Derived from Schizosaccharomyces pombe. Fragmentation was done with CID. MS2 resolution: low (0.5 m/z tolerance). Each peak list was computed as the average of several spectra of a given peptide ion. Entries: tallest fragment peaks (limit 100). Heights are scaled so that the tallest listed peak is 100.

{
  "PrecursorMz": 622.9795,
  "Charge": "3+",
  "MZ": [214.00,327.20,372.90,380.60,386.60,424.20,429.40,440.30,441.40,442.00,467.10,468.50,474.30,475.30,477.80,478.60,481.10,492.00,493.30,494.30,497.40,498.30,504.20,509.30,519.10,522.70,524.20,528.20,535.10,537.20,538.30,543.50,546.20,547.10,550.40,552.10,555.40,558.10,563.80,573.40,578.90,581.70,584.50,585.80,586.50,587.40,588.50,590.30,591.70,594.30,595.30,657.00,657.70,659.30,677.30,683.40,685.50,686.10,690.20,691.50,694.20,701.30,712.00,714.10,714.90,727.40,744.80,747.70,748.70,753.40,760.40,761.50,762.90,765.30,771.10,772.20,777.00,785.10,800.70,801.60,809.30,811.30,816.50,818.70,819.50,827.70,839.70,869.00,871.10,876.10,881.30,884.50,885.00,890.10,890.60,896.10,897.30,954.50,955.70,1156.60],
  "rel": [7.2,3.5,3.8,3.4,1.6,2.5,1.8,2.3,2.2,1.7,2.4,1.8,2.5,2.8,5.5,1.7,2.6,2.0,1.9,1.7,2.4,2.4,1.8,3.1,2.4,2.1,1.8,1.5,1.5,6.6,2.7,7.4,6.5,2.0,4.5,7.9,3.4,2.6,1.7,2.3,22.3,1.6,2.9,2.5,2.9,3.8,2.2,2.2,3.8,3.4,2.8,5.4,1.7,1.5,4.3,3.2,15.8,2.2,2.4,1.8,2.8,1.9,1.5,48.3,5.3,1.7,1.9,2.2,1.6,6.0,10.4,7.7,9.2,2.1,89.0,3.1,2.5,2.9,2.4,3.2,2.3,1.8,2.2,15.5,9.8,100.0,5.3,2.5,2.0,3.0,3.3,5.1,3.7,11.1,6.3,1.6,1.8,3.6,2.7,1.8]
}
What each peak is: y6 550.40; y8 +PL 760.40; y10 +GH 954.50; y12++ +AM 578.90; y14++ +GV 657.00; y15++ +G 685.50; y16++ +G 714.10; y17++ +N 771.10; y18++ +I 827.70; y19++ +N 884.50; b2 +VN 214.00; b3 +I 327.20; b5 +NG 498.30; b6 +G 555.40; y18-H2O++ 818.70
Best match: VNINGGGVAMGHPLGSSGSR
Certainty: 99%
Modifications: none
Chemical formula: C76H127N27O26S
Monoisotopic mass: 1865.9166 Da
Intensity explained: 56%